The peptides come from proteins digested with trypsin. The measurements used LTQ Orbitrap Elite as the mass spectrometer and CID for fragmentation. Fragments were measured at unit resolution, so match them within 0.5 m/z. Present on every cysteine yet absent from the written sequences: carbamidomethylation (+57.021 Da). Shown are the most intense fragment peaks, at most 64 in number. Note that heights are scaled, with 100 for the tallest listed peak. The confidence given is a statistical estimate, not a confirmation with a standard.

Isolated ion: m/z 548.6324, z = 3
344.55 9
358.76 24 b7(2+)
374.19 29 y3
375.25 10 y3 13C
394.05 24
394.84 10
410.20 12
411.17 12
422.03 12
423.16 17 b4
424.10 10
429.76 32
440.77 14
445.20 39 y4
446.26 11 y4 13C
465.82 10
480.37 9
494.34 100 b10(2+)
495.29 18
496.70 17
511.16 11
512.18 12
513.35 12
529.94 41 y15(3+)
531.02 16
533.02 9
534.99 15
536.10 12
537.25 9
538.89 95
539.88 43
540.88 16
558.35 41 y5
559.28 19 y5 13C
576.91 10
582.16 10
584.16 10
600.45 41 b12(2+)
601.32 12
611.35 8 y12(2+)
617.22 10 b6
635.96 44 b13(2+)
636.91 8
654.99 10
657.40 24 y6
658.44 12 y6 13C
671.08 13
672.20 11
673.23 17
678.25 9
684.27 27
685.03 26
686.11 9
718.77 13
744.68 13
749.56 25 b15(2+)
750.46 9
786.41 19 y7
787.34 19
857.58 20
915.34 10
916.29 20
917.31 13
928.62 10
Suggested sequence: GVHEGHVAAEVIAGK[+42.0106]K
Estimated probability: 99%
Modifications: acetylation on K15 | Precursor error: -2.3 ppm | Bond coverage: 10 of 15 | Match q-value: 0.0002 | Neutral mass: 1642.875 Da | Order not shown by the fragments: V2-E4, G5-H6, G14-K15